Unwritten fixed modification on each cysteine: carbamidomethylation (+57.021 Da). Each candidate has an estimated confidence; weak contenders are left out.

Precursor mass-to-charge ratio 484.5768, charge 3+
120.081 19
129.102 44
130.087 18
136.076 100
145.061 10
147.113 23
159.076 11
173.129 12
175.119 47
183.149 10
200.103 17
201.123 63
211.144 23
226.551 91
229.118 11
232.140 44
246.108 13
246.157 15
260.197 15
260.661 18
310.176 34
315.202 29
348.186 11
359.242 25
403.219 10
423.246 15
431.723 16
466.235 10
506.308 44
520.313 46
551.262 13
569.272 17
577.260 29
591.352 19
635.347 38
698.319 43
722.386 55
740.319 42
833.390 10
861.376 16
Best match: ERPEGEYAPLYK
Chance of being right: 99%
Monoisotopic mass: 1450.7092 Da
Explained intensity: 35%
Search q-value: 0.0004
Protein: NADP-dependent oxidoreductase domain-containing protein (FOMPIDRAFT_1022371, S8FQ17)
Position in protein: 197-208
Neutral mass: 1450.709 Da
Peak assignments:
147.113 → y1
310.176 → y2
520.313 → y4
260.661 → y4^2+
591.352 → y5
569.272 → b5
698.319 → b6
861.376 → b7
129.102 → y1-H2O
130.087 → y1-NH3
551.262 → b5-H2O
136.076 → imm. Y
Likely also present: SGTSEFLAR (2+, m/z 484.25): b2 145.061, y1 175.119, b3 246.108, y2 246.157, y3 359.242, y4 506.308, y6 722.386

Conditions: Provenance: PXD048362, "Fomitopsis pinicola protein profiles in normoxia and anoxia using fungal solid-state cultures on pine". Taxonomy: Fomitopsis pinicola. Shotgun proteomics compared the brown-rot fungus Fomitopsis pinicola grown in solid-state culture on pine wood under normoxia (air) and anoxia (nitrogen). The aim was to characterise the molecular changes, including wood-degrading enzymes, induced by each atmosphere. enzyme=trypsin. The instrument in this experiment was Orbitrap Exploris 480.